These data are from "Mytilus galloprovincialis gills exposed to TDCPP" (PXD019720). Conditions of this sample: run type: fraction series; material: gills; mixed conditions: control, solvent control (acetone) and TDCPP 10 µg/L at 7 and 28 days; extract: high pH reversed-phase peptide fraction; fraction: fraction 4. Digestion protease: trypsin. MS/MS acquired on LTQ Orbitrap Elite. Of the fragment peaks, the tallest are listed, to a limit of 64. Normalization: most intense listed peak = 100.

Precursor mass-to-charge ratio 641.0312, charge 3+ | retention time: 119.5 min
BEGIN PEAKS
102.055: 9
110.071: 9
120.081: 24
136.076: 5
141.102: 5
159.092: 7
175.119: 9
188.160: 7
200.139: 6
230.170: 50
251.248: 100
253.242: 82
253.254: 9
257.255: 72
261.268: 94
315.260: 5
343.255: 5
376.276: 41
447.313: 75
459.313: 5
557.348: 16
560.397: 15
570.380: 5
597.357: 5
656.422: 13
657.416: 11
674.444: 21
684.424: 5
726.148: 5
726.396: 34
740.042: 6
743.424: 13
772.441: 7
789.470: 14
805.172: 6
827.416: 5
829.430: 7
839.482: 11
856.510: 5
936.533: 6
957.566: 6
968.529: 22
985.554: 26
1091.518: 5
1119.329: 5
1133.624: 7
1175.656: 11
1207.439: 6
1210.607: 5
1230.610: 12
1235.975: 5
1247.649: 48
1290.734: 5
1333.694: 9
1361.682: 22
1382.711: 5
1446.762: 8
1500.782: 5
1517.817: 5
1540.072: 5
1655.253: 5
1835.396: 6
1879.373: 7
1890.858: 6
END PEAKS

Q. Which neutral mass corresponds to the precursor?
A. A neutral mass of 1920.072 Da follows from (m/z − 1.00728) × 3.

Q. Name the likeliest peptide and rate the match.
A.
* [TMT6plex]-VREEIEFDNLAK[TMT6plex], 99%

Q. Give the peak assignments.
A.
E immonium: 102.055
F immonium: 120.081
intact tag: 230.170
y1: 376.276
y2: 447.313
y3: 560.397
b3-NH3: 597.357
y4-NH3: 657.416
y4: 674.444
b4-NH3: 726.396
b4: 743.424
y5-NH3: 772.441
y5: 789.470
b5-NH3: 839.482
b5: 856.510
y6: 936.533
b6-NH3: 968.529
b6: 985.554
b8-NH3: 1230.610
b8: 1247.649
a9: 1333.694
b9: 1361.682